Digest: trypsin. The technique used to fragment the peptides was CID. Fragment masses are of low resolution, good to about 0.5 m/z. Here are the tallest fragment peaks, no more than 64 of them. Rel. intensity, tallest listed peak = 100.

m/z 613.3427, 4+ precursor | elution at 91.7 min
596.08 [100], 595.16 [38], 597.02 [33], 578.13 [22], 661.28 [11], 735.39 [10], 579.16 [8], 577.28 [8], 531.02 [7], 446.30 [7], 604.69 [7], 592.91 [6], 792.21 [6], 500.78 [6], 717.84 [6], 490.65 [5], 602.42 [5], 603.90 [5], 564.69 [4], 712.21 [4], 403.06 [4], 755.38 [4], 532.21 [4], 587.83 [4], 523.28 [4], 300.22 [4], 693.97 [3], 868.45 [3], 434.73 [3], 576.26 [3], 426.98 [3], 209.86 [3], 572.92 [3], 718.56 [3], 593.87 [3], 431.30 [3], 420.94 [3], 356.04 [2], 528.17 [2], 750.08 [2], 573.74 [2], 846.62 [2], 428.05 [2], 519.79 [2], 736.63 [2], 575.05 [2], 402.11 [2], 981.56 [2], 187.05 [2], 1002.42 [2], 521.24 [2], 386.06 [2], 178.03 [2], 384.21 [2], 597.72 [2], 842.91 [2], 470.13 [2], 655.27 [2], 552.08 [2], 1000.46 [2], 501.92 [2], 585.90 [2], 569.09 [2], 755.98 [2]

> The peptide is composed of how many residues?
It contains 24 residues.

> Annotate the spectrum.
{"y5": 431.30, "y14 2+": 735.39, "y19 3+": 661.28, "b3": 300.22, "b9": 868.45}

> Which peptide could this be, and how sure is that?
DAIAVVAEVLNQVKPEEITGVAGK
Confidence: confident